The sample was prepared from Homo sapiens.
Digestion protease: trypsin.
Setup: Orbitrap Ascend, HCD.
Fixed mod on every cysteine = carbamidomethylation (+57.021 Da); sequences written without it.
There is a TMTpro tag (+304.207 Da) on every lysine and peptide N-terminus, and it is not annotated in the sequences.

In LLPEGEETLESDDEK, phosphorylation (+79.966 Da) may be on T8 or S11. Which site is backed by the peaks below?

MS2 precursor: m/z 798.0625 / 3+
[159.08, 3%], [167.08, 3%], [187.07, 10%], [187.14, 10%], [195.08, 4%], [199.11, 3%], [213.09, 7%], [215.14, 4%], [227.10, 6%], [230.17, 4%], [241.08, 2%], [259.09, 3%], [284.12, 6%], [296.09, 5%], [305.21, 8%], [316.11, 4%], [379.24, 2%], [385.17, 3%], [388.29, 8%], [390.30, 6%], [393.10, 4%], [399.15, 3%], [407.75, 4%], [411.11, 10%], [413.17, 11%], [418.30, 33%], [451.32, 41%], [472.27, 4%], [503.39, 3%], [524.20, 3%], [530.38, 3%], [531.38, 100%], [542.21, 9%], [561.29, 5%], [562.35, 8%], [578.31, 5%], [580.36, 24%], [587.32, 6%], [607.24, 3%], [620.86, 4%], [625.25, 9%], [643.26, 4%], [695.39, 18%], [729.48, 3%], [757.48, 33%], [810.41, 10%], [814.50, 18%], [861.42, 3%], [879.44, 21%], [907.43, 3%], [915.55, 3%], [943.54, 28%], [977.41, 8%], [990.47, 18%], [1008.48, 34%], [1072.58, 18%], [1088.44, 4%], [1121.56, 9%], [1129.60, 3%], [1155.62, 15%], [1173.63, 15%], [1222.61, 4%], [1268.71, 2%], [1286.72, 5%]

The site is S11, that is, LLPEGEETLES[+79.9663]DDEK. What is seen for y(5) at 977.41, b(8) at 1173.63 and b(9) at 1286.72 fits S11 and does not fit T8.

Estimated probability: 0.99
Assignments: 159.08 (internal EG-CO) | 187.07 (internal EG) | 187.14 (internal TL-CO) | 199.11 (internal PE-CO) | 215.14 (internal TL) | 227.10 (internal PE) | 241.08 (internal EE-H2O) | 259.09 (internal EE) | 284.12 (internal PEG) | 305.21 (cleaved tag) | 316.11 (internal EGE) | 390.30 (a(1)) | 413.17 (internal PEGE) | 418.30 (b(1)) | 451.32 (y(1)) | 503.39 (a(2)) | 531.38 (b(2)) | 542.21 (internal PEGEE) | 561.29 (y(7)-H3PO4 2+) | 562.35 (y(2)-H2O) | 580.36 (y(2)) | 643.26 (internal PEGEET) | 695.39 (y(3)) | 729.48 (a(4)) | 757.48 (b(4)) | 810.41 (y(4)) | 814.50 (b(5)) | 879.44 (y(5)-H3PO4) | 915.55 (a(6)) | 943.54 (b(6)) | 977.41 (y(5)) | 1008.48 (y(6)-H3PO4) | 1072.58 (b(7)) | 1088.44 (y(6)-H2O) | 1121.56 (y(7)-H3PO4) | 1155.62 (b(8)-H2O) | 1173.63 (b(8)) | 1222.61 (y(8)-H3PO4) | 1268.71 (b(9)-H2O) | 1286.72 (b(9))